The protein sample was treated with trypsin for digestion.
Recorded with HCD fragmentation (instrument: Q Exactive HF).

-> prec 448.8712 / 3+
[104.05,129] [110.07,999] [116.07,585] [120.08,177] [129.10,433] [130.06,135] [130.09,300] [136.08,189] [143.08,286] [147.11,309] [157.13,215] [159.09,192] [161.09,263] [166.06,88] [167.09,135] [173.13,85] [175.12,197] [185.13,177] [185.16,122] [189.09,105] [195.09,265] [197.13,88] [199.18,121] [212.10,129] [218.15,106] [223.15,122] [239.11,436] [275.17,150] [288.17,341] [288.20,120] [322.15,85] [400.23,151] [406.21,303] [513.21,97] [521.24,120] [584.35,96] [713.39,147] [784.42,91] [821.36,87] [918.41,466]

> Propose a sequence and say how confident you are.
STTHPNWDMGAK (99%)

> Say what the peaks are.
- y1+, 147.11
- y2+, 218.15
- y3+, 275.17
- y4+, 406.21
- y5+, 521.24
- y7+, 821.36
- y8+, 918.41
- b2+, 189.09
- y1-H2O+, 129.10
- y1-NH3+, 130.09
- a2+, 161.09
- int PN, 212.10
- int TH, 239.11
- int PNWD, 513.21
- immonium M, 104.05
- immonium H, 110.07
- immonium W, 159.09

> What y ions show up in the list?
y1, y2, y3, y4, y5, y7 and y8.

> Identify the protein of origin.
1-deoxy-D-xylulose-5-phosphate reductoisomerase (PCOR1329_LOCUS63291, A0ABN9W1Z1, Prorocentrum cordatum), residues 165 to 176.

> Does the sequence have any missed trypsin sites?
No.

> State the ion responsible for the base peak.
The peak at m/z 110.07 belongs to immonium H, i.e. the immonium ion of histidine.